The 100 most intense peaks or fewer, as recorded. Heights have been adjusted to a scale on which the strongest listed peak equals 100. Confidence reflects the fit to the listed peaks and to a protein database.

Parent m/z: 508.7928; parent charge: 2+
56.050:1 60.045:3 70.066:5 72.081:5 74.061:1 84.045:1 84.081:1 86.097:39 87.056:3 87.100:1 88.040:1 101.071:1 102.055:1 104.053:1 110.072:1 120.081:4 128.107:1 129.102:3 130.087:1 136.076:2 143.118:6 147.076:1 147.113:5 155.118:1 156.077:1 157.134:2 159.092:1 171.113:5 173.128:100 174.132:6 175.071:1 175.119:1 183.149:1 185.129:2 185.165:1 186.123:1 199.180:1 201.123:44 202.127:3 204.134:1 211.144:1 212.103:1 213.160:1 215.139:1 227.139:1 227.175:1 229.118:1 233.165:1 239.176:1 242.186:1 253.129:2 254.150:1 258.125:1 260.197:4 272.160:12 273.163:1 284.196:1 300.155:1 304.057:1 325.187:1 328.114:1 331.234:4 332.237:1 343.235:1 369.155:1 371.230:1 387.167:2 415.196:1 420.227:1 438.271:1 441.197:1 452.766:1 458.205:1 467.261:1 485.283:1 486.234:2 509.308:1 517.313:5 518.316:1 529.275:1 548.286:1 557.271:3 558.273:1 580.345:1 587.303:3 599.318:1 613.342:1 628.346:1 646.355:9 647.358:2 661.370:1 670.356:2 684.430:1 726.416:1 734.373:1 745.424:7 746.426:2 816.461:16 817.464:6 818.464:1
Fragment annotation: 60.045 -> a_1+, 72.081 -> immonium V, 84.045 -> immonium E-H2O, 84.081 -> immonium K-NH3, 86.097 -> immonium L/I, 87.100 -> immonium L/I isotope, 102.055 -> immonium E, 129.102 -> y_1-H2O+, 130.087 -> y_1-NH3+, 143.118 -> internal AV-CO, 147.113 -> y_1+, 157.134 -> internal LA-CO, 159.092 -> immonium W, 171.113 -> internal AV, 173.128 -> a_2+, 174.132 -> a_2+ isotope, 185.129 -> internal LA, 201.123 -> b_2+, 202.127 -> b_2+ isotope, 229.118 -> internal VE, 242.186 -> y_2-H2O+, 254.150 -> b_3-H2O+, 258.125 -> internal WA, 260.197 -> y_2+, 272.160 -> b_3+, 273.163 -> b_3+ isotope, 284.196 -> internal LAV, 300.155 -> internal AVE, 331.234 -> y_3+, 332.237 -> y_3+ isotope, 343.235 -> a_4+, 369.155 -> internal EWA-H2O, 371.230 -> b_4+, 387.167 -> internal EWA, 415.196 -> internal VEW, 486.234 -> internal AVEW, 517.313 -> y_4+, 518.316 -> y_4+ isotope, 628.346 -> y_5-H2O+, 646.355 -> y_5+, 647.358 -> y_5+ isotope, 745.424 -> y_6+, 746.426 -> y_6+ isotope, 816.461 -> y_7+, 817.464 -> y_7+ isotope, 818.464 -> y_7+ 2nd isotope
Possible sequences:
1. SLAVEWALK [confident]
PTMs: none
Chemical formula: C48H77N11O13
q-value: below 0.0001
Protein: D-arabinitol 2-dehydrogenase (CNAG_02925, J9VH84)
Organism: Cryptococcus neoformans
Neutral mass: 1015.571 Da
Stretches of unproven order: S1-L2

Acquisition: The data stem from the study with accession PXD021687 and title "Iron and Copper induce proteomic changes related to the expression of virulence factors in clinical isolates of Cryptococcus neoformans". Sample from Cryptococcus neoformans VNI. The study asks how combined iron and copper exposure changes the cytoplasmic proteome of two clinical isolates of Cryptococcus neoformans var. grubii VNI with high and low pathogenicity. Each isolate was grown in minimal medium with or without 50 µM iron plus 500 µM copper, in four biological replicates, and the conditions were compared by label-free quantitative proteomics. Experimental condition: strain: clinical isolate 2807 (VNI); material: cytoplasmic protein extract of yeast cells; medium: minimal medium. For digestion, trypsin was used. The instrument used was Q Exactive HF.